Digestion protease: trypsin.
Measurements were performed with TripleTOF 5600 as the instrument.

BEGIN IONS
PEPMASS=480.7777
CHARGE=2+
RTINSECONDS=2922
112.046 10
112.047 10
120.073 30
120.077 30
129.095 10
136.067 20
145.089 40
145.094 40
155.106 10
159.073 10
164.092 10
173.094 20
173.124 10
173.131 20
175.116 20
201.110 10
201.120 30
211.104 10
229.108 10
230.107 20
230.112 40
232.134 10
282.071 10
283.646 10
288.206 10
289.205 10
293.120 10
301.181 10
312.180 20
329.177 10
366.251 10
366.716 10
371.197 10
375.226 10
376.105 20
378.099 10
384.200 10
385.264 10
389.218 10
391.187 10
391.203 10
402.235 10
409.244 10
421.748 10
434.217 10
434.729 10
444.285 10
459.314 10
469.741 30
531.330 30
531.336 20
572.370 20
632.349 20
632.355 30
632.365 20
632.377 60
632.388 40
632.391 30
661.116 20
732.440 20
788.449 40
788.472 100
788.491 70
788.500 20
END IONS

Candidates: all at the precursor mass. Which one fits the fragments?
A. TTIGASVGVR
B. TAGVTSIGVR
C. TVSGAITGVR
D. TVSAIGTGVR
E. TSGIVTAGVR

B, sequence TAGVTSIGVR. Series b and y, matched ions: 1 for A, 8 for B, 2 for C, 2 for D and 1 for E.

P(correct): 0.99
What each peak is:
b2 173.094
y1 175.116
b3 230.112
b4 329.177
y9-NH3++ 421.748
y4 444.285
y5 531.330
y6 632.377
y8 788.472